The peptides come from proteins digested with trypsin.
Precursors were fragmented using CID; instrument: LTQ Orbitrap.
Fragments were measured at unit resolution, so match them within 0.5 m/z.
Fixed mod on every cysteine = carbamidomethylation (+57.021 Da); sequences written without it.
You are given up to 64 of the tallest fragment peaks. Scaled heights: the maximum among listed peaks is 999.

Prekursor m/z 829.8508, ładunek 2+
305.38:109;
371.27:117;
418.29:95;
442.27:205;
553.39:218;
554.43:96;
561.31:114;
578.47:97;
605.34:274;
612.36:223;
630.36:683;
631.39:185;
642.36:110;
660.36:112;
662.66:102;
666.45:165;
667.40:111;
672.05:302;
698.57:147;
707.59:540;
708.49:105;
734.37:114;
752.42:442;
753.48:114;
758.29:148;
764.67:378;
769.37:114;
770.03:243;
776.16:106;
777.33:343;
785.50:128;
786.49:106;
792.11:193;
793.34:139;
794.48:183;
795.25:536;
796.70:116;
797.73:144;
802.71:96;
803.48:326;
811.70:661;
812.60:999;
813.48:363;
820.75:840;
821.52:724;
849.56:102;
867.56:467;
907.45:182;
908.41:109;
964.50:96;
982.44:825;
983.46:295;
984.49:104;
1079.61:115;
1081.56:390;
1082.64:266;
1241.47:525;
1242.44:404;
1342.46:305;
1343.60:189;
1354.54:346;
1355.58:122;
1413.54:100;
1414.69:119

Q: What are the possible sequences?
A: MNATCVDDFYHGTK (secure, 99%)

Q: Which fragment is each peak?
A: b4 (418.29); y4 (442.27); b5-17 (561.31); y5 (605.34); b6-17 (660.36); y11^2 (672.05); y12^2 (707.59); y6-18 (734.37); y6 (752.42); y6 13C (753.48); y13^2 (764.67); precursor-18^2 (820.75); y7 (867.56); b8 (907.45); b8 13C (908.41); y8 (982.44); y8 13C (983.46); y9 (1081.56); y9 13C (1082.64); y10 (1241.47); y10 13C (1242.44); y11 (1342.46); y11 13C (1343.60); b11 (1354.54); b11 13C (1355.58); y12 (1413.54)